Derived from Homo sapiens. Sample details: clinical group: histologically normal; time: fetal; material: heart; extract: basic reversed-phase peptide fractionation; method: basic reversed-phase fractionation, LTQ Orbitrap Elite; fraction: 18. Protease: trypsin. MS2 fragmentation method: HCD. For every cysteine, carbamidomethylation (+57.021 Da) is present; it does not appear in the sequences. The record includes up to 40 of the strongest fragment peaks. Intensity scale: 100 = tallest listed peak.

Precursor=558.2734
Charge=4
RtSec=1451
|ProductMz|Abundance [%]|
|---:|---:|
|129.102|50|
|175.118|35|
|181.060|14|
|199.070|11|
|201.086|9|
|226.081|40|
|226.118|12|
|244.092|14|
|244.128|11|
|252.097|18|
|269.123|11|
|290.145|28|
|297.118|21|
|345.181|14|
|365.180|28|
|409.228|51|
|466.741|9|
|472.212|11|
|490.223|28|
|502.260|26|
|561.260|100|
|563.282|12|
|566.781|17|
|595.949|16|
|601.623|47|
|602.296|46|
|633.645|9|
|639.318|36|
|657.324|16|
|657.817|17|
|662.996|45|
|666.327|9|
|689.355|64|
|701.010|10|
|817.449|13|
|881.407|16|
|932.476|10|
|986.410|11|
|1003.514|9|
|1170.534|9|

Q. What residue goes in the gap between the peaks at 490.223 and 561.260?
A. The residue mass of alanine (A) is 71.037, which matches the gap of 71.037.

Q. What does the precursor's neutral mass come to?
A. The neutral mass is 2229.064 Da, from (m/z − 1.00728) × 4.

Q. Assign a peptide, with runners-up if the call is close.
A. ENALDRAEQAEADKKAAEDR [0.99]

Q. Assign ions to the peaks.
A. 175.118 = y1 | 290.145 = y2 | 490.223 = y4 | 561.260 = y5 | 689.355 = y6 | 345.181 = y6++ | 817.449 = y7 | 409.228 = y7++ | 932.476 = y8 | 466.741 = y8++ | 1003.514 = y9 | 502.260 = y9++ | 566.781 = y10++ | 602.296 = y11++ | 666.327 = y12++ | 563.282 = y15+++ | 601.623 = y16+++ | 639.318 = y17+++ | 662.996 = y18+++ | 701.010 = y19+++ | 244.092 = b2 | 472.212 = y4-H2O | 657.324 = y12-H2O++ | 657.817 = y12-NH3++ | 226.081 = b2-H2O | 297.118 = b3-H2O | 881.407 = b8-H2O | 201.086 = int. AE | 244.128 = int. DK

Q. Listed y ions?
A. y1, y2, y4, y5, y6, y7, y8, y9, y10, y11, y12, y15, y16, y17, y18 and y19.

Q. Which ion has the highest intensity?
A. You are looking at y5 at m/z 561.260, which corresponds to the last 5 residues (AAEDR), charge 1+.

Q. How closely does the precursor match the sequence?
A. Since the calculated m/z is 558.2728, the error works out to +1.0 ppm.